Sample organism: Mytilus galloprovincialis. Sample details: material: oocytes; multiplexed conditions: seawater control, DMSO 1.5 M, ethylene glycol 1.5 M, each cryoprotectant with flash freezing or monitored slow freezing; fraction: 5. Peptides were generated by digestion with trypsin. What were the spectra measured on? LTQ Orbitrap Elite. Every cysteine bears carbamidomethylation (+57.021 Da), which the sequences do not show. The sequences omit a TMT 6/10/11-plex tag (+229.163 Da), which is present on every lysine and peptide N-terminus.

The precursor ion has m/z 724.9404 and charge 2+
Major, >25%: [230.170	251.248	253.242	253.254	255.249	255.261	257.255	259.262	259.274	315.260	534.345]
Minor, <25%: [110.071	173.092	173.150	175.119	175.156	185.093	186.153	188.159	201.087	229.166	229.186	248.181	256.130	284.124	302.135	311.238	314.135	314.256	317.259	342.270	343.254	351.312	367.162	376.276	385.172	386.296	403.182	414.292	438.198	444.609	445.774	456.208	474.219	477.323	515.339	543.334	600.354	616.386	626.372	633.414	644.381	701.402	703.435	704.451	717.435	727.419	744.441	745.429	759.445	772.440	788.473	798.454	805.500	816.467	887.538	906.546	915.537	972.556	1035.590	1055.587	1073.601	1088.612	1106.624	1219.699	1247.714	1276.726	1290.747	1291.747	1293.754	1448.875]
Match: IAETTAVGTK, probability 0.99
Elemental formula: C58[13C]8H115N13[15N]2O20
Bond coverage: 9 of 9
Neutral mass: 1447.866 Da
What each peak is:
mz,ion
230.170,intact tag
315.260,a1
534.345,y3
816.467,b6
343.254,b1
543.334,b3
745.429,b5
414.292,b2
376.276,y1
633.414,y4
644.381,b4
1448.875,parent
704.451,y5
1106.624,y9
915.537,b7
805.500,y6
515.339,a3
906.546,y7
477.323,y2
717.435,a5
798.454,b6-H2O
788.473,y6-NH3
727.419,b5-H2O
972.556,b8
887.538,a7
616.386,y4-NH3
1035.590,y8
386.296,a2
1088.612,y9-H2O
284.124,internal AET-H2O
302.135,internal AET
1073.601,b9
626.372,b4-H2O
403.182,internal AETT
1055.587,b9-H2O